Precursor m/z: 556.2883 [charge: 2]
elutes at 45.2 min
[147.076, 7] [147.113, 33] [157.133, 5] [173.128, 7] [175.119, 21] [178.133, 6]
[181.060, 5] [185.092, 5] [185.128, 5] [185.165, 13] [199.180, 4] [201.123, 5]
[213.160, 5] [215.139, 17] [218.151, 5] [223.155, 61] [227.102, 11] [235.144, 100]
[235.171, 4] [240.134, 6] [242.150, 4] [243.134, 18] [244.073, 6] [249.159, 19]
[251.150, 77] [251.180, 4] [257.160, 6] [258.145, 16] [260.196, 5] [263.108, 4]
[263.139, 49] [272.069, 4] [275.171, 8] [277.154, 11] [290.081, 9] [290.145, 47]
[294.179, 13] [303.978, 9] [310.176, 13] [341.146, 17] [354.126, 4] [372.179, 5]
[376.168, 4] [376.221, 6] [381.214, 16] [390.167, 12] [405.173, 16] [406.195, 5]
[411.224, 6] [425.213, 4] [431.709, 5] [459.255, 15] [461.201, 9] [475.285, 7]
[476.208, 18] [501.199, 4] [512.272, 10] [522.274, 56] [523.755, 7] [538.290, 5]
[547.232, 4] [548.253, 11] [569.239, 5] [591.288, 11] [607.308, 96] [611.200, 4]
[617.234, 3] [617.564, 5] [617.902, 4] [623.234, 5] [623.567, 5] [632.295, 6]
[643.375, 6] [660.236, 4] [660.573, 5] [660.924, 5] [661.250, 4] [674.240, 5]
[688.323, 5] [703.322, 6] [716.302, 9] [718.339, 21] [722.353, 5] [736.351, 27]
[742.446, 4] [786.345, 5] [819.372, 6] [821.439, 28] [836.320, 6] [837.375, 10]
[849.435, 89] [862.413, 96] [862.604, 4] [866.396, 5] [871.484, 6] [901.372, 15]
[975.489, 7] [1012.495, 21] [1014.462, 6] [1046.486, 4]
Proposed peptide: VYLEPEYAK (confidence 0.99)
PTMs: none; Calculated monoisotopic mass: 1110.5597 Da; Precursor error: +2.1 ppm; Intensity explained: 34%; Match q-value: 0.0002; Precursor neutral mass: 1110.562 Da
Interpreted peaks: 235.144 [a2], 607.308 [y5], 849.435 [y7], 263.139 [b2], 147.113 [y1], 736.351 [y6], 718.339 [y6-H2O], 1012.495 [y8], 381.214 [y3], 390.167 [int. PEY], 461.201 [int. PEYA], 376.221 [b3], 201.123 [y2-NH3], 406.195 [int. YLE], 218.151 [y2]

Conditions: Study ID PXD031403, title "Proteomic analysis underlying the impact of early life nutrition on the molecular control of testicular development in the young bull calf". This one is from Bos taurus. Proteins were cut into peptides with trypsin. The instrument was Q Exactive, and the fragmentation method was HCD.